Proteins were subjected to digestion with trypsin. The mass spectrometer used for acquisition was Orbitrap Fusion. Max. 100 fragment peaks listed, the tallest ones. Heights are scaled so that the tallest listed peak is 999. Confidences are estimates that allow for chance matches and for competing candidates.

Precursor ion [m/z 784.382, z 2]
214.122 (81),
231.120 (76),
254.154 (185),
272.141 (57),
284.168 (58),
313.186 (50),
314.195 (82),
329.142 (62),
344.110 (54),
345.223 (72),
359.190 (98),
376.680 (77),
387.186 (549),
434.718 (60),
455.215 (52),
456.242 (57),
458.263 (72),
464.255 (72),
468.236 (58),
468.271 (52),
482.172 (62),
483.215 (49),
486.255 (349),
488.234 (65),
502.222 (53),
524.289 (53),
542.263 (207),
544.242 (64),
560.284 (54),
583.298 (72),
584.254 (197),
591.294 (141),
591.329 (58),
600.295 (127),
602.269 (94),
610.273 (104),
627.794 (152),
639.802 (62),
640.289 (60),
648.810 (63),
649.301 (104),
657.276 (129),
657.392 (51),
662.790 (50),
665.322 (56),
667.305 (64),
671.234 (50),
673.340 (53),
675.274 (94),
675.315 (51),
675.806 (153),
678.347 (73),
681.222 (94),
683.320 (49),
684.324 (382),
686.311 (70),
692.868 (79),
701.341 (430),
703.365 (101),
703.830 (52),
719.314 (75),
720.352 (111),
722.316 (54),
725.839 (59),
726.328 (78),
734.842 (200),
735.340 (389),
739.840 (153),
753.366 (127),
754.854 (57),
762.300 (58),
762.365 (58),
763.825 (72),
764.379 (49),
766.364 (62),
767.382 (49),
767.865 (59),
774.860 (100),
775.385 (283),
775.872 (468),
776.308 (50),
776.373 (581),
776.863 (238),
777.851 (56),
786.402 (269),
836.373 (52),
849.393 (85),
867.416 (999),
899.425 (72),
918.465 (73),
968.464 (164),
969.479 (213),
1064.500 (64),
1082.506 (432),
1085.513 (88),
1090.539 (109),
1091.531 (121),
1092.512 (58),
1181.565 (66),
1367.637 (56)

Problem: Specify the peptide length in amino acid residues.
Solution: A total of 14 residues.

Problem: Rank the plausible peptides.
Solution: VTADVNTPLDEEHK
Confidence in the match: 0.99

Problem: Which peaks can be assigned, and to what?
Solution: 284.17 [y2+ +HK] | 542.26 [y4+ +EE] | 657.28 [y5+ +D] | 867.42 [y7+ +PL] | 968.46 [y8+ +T] | 1082.51 [y9+ +N] | 1181.57 [y10+ +V] | 591.29 [y10++] | 648.81 [y11++ +D] | 1367.64 [y12+ +A] | 684.32 [y12++] | 734.84 [y13++ +T] | 387.19 [b4+] | 486.26 [b5+ +V] | 600.30 [b6+ +N] | 701.34 [b7+ +T] | 1064.50 [y9-H2O+] | 639.80 [y11-H2O++] | 640.29 [y11-NH3++] | 675.32 [y12-H2O++] | 675.81 [y12-NH3++] | 725.84 [y13-H2O++] | 726.33 [y13-NH3++] | 254.15 [b3-H2O+] | 468.24 [b5-H2O+] | 359.19 [a4+] | 775.39 [prec-H2O++] | 775.87 [prec-NH3++] | 329.14 [DVN internal] | 584.25 [PLDEE internal] | 776.37 [prec-NH3++ M+1]

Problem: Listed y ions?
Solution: y2, y4, y5, y7, y8, y9, y10, y11, y12 and y13.

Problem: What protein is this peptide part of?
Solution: TonB-dependent outer membrane receptor (NU08_0829, A0A444W2Q7, Flavobacterium anhuiense), residues 269 to 282; number of other genes with the same peptide: 2.

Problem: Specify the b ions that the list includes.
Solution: b4, b5, b6 and b7.